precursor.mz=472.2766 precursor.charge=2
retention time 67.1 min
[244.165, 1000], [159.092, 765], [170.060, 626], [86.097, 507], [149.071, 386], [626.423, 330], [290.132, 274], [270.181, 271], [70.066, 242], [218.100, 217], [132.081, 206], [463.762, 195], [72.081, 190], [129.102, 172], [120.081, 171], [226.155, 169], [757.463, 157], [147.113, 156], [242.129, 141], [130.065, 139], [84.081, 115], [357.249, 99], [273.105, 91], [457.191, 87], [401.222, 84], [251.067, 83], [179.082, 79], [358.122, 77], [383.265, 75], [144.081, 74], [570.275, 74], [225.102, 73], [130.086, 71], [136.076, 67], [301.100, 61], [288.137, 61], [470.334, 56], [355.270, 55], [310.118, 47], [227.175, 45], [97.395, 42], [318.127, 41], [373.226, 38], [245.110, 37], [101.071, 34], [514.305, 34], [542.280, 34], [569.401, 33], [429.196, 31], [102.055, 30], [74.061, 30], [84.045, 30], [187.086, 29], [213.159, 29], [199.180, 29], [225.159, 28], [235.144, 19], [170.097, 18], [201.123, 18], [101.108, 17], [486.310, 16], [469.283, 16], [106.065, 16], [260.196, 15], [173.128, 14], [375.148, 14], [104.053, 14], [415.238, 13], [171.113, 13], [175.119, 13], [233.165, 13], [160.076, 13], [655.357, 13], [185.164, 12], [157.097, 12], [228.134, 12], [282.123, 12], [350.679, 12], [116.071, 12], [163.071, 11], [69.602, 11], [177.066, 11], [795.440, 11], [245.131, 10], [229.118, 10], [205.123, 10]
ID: WMGVLLPK (very high)
Modified residues: none
Calculated monoisotopic mass: 942.5361 Da
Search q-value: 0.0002
Observed mass: 942.539 Da
Fragment ions:
70.066 → immonium P
72.081 → immonium V
84.081 → immonium K-NH3
86.097 → immonium L/I
101.108 → immonium K
104.053 → immonium M
129.102 → y_1-H2O
130.086 → y_1-NH3
147.113 → y_1
157.097 → internal GV
159.092 → immonium W
185.164 → internal VL-CO
199.180 → internal LL-CO
213.159 → internal VL
226.155 → y_2-H2O
227.175 → internal LL
244.165 → y_2
270.181 → internal GVL
288.137 → internal MGV
290.132 → a_2
318.127 → b_2
357.249 → y_3
375.148 → b_3
383.265 → internal GVLL
401.222 → internal MGVL
463.762 → parent-NH3(2+)
470.334 → y_4
569.401 → y_5
626.423 → y_6
757.463 → y_7

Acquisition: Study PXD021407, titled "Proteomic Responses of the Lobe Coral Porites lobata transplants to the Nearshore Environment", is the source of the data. Taxonomy: Porites lobata. The sample: material: coral fragment; extract: host S9 post-mitochondrial protein fraction, tryptic digest. Digestion enzyme: trypsin. Fragmentation: HCD; instrument: Q Exactive.